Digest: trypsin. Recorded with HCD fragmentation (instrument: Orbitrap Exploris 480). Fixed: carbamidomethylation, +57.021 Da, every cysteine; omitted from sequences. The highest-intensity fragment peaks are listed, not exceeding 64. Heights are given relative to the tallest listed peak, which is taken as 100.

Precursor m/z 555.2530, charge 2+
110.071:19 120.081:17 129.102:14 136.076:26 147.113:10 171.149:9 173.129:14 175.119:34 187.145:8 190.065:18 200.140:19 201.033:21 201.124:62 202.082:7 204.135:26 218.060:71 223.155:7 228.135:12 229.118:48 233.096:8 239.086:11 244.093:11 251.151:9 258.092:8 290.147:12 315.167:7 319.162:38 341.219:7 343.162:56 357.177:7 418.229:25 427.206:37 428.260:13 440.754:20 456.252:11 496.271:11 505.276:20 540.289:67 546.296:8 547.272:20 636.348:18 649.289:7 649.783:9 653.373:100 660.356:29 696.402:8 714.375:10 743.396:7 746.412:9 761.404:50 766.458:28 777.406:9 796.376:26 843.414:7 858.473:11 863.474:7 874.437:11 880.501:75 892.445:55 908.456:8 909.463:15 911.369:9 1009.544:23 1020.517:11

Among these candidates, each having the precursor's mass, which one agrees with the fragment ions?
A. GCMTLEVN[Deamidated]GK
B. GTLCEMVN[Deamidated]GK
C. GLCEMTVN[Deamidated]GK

Pick A, GCMTLEVN[Deamidated]GK. Matching b and y ions: 9 for A, 4 for B and 4 for C.

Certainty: 0.99
Fragment assignments: 129.102 y1-H2O | 147.113 y1 | 190.065 a2 | 204.135 y2 | 218.060 b2 | 319.162 y3 | 418.229 y4 | 547.272 y5 | 660.356 y6 | 743.396 y7-H2O | 761.404 y7 | 874.437 y8-H2O | 892.445 y8